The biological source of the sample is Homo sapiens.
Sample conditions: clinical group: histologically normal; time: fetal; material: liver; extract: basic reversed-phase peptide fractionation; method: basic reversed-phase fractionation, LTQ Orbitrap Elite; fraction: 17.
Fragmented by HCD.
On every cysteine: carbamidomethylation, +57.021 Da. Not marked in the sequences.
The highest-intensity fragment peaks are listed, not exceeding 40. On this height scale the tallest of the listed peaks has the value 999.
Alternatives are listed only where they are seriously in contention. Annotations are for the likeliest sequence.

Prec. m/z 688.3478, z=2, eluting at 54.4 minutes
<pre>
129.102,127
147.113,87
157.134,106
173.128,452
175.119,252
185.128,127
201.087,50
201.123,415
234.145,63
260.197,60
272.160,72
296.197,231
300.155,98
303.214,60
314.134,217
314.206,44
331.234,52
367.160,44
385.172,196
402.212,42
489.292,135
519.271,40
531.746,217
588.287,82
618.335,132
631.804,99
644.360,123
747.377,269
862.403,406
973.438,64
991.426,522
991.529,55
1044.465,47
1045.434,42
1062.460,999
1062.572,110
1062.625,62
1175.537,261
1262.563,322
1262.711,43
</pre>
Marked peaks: {"157.13": "int IA-28", "173.13": "a2", "175.12": "y1", "185.13": "int IA", "201.09": "int AE", "201.12": "b2", "272.16": "int SIA", "296.20": "b3-18", "303.21": "y2", "314.21": "b3", "489.29": "y3", "531.75": "y8^2", "588.29": "y9^2", "618.34": "y4", "631.80": "y10^2", "747.38": "y5", "862.40": "y6", "973.44": "y7-18", "1044.47": "y8-18"}
Putative peptide: ISIAEDEEWKR - 0.80; else ISLAEDEEWKR - 0.15
I/L variants: identical fragment masses.